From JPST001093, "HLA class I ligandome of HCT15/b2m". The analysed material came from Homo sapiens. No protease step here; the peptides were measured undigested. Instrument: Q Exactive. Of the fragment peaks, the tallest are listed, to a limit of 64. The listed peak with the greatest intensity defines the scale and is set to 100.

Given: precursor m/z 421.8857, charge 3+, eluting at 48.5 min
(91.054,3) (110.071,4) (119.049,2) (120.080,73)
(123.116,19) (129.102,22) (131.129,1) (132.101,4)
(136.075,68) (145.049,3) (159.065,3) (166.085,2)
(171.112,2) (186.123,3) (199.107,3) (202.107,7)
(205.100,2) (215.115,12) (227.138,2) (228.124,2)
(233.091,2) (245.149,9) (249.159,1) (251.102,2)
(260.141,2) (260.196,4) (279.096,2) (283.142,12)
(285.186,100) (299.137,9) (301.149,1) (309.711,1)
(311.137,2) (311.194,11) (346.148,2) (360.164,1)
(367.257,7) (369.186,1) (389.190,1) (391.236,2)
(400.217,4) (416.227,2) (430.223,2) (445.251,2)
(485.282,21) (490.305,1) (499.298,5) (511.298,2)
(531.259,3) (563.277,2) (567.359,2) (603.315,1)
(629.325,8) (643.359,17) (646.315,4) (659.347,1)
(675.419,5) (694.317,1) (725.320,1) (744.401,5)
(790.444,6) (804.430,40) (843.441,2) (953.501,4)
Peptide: FYYDGKVMKL
Assignment confidence: 99%
Formula: C61H90N12O15S
Calculated monoisotopic mass: 1262.6369 Da
Mass error: -1.3 ppm
Explained intensity: 34%
Backbone bonds with an ion: 7 of 9
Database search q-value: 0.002
Source protein: DNA topoisomerase 1 (TOP1, P11387)
Position in protein: 240-249
Species: Homo sapiens
Measured neutral mass: 1262.635 Da
Labelled peaks:
120.080,F immonium
136.075,Y immonium
283.142,a2
790.444,y7
675.419,y6
400.217,internal-DGKV
260.196,y2
132.101,y1
953.501,y8
391.236,y3
311.137,b2
490.305,y4
301.149,internal-DGK